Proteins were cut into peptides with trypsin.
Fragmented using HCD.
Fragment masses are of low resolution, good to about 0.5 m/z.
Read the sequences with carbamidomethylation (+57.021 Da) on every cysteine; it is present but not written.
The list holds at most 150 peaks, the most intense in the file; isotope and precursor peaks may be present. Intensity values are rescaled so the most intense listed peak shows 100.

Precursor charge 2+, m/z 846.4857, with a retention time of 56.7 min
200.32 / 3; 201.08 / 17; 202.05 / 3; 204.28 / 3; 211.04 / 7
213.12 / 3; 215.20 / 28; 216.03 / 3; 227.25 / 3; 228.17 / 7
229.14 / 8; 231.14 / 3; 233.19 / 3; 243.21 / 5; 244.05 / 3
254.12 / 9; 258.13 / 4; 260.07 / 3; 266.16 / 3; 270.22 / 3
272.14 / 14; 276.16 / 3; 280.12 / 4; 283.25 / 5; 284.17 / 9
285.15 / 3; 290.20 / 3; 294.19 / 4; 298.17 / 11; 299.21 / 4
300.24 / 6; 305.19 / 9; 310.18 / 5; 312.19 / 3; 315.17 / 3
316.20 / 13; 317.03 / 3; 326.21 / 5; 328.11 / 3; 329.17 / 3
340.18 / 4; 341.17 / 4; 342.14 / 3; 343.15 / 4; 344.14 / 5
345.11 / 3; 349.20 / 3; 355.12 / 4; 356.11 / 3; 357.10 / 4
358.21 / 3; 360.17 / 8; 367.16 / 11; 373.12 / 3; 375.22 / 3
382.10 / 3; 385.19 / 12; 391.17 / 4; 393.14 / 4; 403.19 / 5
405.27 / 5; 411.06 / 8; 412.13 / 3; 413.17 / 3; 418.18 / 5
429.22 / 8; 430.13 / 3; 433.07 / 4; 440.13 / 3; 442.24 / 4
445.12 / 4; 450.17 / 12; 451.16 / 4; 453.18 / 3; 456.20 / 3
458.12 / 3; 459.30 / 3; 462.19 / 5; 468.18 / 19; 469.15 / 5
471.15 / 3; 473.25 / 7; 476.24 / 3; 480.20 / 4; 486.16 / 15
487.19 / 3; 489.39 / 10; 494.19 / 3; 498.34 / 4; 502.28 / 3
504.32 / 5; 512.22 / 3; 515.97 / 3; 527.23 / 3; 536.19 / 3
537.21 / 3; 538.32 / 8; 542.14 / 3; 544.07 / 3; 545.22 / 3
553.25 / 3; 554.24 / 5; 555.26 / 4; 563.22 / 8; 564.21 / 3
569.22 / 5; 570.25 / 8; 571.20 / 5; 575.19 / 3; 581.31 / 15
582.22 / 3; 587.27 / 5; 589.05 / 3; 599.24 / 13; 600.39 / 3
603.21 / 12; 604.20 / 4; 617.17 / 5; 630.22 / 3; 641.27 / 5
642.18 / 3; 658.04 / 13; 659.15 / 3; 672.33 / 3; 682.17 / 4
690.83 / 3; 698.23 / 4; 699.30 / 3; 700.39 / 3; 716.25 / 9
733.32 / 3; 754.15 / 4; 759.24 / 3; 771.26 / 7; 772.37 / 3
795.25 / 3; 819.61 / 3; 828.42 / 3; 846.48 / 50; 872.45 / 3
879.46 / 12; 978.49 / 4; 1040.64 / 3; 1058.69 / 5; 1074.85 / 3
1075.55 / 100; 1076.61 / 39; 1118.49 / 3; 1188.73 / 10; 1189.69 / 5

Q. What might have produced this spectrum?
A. TLTSTLPVYLNALTGK
P(correct): 99%

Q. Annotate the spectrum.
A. y2 = 204.28 | b2 = 215.20 | b3-H2O = 298.17 | y3 = 305.19 | b3 = 316.20 | a4 = 375.22 | b4-H2O = 385.19 | b4 = 403.19 | y4 = 418.18 | a5 = 476.24 | b5-H2O = 486.16 | b5-H2O 13C = 487.19 | y5 = 489.39 | b5 = 504.32 | b6-H2O = 599.24 | b6-H2O 13C = 600.39 | y6 = 603.21 | y6 13C = 604.20 | y7 = 716.25 | y8 = 879.46 | y10 = 1075.55 | y10 13C = 1076.61 | y11 = 1188.73 | y11 13C = 1189.69

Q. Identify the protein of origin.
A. Protein translocase subunit SecA (secA, P28366), residues 107 to 122.

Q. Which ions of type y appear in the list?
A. y2, y3, y4, y5, y6, y7, y8, y10 and y11.

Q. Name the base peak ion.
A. Peak m/z 1075.55 -> y10: the last 10 residues (PVYLNALTGK), charge 1+.